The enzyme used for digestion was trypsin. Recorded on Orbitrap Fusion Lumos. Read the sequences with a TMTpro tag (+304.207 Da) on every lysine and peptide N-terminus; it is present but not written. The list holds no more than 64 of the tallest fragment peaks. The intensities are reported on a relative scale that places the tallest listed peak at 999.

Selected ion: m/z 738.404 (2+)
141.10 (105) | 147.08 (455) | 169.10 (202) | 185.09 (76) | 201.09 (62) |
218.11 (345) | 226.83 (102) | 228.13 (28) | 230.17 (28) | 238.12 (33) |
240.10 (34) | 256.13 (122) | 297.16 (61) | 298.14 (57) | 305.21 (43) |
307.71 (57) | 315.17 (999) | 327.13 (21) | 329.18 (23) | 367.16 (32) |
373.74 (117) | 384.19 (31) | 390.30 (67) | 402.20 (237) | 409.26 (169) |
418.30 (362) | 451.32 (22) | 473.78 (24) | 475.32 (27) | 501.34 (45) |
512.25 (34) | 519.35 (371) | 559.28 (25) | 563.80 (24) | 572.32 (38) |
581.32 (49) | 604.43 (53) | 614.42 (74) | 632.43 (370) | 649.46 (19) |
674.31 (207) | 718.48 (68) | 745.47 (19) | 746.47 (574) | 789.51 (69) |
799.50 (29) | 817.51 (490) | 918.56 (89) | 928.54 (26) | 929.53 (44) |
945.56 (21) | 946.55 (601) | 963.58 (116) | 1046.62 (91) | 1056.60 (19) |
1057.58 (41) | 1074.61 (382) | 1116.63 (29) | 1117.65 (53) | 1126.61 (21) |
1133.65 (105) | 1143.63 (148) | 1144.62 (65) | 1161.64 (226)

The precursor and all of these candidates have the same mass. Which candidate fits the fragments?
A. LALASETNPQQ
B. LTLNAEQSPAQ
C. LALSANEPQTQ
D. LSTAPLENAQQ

B, sequence LTLNAEQSPAQ.

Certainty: 99%
Annotated peaks: y1 (147.08); y2 (218.11); y3 (315.17); y4 (402.20); b1 (418.30); b2 (519.35); b3 (632.43); b4 (746.47); b5 (817.51); b6 (946.55); b7 (1074.61); b8 (1161.64); y2-NH3 (201.09); y3-H2O (297.16); y3-NH3 (298.14); y4-H2O (384.19); y5-H2O (512.25); b2-H2O (501.34); b3-H2O (614.42); b5-H2O (799.50); b6-H2O (928.54); b7-H2O (1056.60); b7-NH3 (1057.58); b8-H2O (1143.63); b8-NH3 (1144.62); a1 (390.30); a3 (604.43); a4 (718.48); a5 (789.51); a6 (918.56); a7 (1046.62); a8 (1133.65); PA-CO internal (141.10); PA internal (169.10); SP internal (185.09); LN internal (228.13); SPA-H2O internal (238.12); SPA internal (256.13); TLN internal (329.18); whole tag (305.21)